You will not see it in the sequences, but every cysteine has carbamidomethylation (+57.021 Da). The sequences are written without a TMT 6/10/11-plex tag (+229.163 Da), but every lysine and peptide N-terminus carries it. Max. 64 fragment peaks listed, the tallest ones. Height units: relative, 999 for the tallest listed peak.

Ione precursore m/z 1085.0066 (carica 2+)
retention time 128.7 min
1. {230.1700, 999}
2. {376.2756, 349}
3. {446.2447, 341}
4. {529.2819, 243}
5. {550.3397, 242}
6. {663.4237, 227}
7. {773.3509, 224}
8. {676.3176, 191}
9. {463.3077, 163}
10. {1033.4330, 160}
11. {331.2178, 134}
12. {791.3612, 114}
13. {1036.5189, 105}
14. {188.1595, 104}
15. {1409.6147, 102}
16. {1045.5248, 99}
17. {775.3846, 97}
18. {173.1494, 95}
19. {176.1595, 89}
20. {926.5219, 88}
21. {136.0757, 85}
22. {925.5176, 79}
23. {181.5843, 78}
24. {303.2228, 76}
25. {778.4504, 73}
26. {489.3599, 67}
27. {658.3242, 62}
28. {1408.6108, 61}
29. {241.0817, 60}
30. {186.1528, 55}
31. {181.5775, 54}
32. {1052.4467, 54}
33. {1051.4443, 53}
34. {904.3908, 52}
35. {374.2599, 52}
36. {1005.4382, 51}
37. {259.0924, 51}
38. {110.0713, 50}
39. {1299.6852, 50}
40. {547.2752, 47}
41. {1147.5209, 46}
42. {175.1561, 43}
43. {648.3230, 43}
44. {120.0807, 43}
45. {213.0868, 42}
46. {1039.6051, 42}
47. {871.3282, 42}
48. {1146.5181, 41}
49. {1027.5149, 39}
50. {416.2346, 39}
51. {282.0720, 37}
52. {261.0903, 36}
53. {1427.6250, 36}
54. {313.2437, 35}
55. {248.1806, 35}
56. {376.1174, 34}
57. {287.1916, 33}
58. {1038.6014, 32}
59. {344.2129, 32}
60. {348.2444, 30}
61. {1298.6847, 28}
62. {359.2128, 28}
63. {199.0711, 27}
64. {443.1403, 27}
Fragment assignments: imm F = 120.0807, intact tag = 230.1700, int. ME = 261.0903, a1 = 303.2228, b1 = 331.2178, int. EDM = 376.1174, y1 = 376.2756, b2 = 446.2447, y2 = 463.3077, b3-H3PO4 = 529.2819, y3 = 550.3397, b4-H3PO4 = 658.3242, y4 = 663.4237, b5-H3PO4 = 773.3509, y5 = 778.4504, b5 = 871.3282, b6-H3PO4 = 904.3908, y6 = 925.5176, y6 iso1 = 926.5219, b7-H3PO4 = 1033.4330, y7 = 1038.6014, b8-H3PO4 = 1146.5181, b8-H3PO4 iso1 = 1147.5209, y9 = 1298.6847, b10-H3PO4 = 1408.6108, b10-H3PO4 iso1 = 1409.6147
Best hit: TDT(ph)EDMEIFDISSK
Conf.: very strong, 99%
Lower-ranked matches: none in contention
Mods: phosphorylation on T3
Elemental formula: C84[13C]8H148N17[15N]2O36PS
Mass error: -0.7 ppm
Bond coverage: 10 of 13
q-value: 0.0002
Protein: VPS13 domain-containing protein, putative (PF3D7_1346400, C0H5H6)
Location: 281-294
Species: Plasmodium falciparum
Measured neutral mass: 2167.999 Da

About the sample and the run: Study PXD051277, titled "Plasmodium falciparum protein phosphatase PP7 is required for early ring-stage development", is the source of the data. Sample organism: Plasmodium falciparum 3D7. Recorded for this sample: strain: 3D7 DiCre PP7-HA:loxP; material: schizonts (saponin-lysed parasite pellet); medium: RPMI 1640 with Albumax II in human erythrocytes; extract: SMOAC phosphopeptide enrichment, basic reversed-phase fractionation; tmt channels: vehicle (DMSO) vs rapamycin-induced PP7 disruption, 5 each; fraction: fraction 4. Protease for the digest: trypsin. MS/MS on Orbitrap Eclipse, fragmentation by HCD.